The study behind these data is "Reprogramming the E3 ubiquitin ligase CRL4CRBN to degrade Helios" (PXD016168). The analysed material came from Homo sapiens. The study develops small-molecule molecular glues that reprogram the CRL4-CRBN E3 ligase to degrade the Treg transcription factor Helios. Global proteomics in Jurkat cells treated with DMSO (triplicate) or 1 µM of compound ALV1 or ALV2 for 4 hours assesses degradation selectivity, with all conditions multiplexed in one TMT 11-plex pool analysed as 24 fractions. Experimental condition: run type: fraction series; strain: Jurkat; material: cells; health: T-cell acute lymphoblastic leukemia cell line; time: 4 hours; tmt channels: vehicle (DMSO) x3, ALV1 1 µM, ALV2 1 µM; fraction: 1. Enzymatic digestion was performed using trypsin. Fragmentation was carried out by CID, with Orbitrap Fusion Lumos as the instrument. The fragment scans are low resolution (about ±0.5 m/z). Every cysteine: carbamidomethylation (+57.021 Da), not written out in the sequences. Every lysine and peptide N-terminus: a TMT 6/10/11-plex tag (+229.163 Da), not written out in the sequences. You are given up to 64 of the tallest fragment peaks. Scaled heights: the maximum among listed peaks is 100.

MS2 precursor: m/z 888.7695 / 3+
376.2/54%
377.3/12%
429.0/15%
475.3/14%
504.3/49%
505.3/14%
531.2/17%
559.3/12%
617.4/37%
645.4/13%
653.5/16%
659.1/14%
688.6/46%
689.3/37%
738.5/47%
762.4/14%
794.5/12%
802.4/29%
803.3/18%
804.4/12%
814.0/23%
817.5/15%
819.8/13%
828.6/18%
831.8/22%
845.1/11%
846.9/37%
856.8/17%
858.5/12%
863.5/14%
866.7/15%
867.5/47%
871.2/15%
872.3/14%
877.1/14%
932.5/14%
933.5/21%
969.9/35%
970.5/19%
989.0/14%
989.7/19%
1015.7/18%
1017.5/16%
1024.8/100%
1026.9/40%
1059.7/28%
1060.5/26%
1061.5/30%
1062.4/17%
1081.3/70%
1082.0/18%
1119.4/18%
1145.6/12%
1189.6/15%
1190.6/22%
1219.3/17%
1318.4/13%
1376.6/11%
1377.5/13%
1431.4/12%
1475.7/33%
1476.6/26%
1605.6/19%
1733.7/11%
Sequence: SNDSEEGLEDAVEGADEALQK - very strong, 99%
PTMs: only the fixed ones | Chemical formula: C104[13C]8H180N26[15N]2O46 | Precursor error: +1.9 ppm | Share of listed intensity explained: 45% | Protein: T-complex protein 11-like protein 1 (TCP11L1, Q9NUJ3) | Protein's organism: Homo sapiens | Order taken from the database: S1-E5, E6-L8, E13-G14
Labelled peaks:
1024.8 b(18)++
1081.3 b(19)++
376.2 y(1)
504.3 y(2)
688.6 y(4)
617.4 y(3)
1475.7 b(12)
1061.5 b(8)
802.4 y(13)++
1476.6 b(12) isotope
1190.6 b(9)
831.8 b(14)++
1062.4 b(8) isotope
653.5 b(10)++
1189.6 y(9)
817.5 y(5)
989.0 b(17)++
762.4 b(5)
932.5 y(6)
505.3 y(2) isotope
377.3 y(1) isotope
1376.6 b(11)